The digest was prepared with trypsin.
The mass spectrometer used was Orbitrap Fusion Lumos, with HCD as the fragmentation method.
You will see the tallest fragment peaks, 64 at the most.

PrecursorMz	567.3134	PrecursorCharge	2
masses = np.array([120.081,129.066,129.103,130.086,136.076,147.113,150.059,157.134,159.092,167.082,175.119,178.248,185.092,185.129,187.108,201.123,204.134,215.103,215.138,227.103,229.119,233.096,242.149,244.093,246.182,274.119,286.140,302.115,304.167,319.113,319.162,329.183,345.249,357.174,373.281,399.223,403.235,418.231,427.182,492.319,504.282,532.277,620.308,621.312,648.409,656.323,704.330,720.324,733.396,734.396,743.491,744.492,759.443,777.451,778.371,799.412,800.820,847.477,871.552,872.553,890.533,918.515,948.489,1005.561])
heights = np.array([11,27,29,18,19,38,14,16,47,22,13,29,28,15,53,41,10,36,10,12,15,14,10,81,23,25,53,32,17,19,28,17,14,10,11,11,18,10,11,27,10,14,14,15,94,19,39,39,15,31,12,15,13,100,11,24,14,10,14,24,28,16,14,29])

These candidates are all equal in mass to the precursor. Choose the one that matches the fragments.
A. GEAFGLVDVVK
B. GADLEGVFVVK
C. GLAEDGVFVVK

Answer: B
Number of matched b and y ions: 3 for A, 11 for B and 6 for C.

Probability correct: 99%
Peak annotations: [(777.451, "y7"), (648.409, "y6"), (244.093, "b3"), (147.113, "y1"), (1005.561, "y9"), (129.103, "y1-18"), (890.533, "y8"), (492.319, "y4"), (129.066, "b2"), (246.182, "y2"), (130.086, "y1-17"), (403.235, "int. GVFV"), (304.167, "int. GVF"), (329.183, "a4"), (345.249, "y3"), (759.443, "y7-18"), (120.081, "imm. F"), (357.174, "b4")]
Probable second peptide in the scan: DVAIIAMVDGK, 2+, precursor 566.31. Ions: y2 204.134, b2 215.103, b3 286.140, y3 319.162, b4 399.223, y4 418.231, y6 620.308, y7 733.396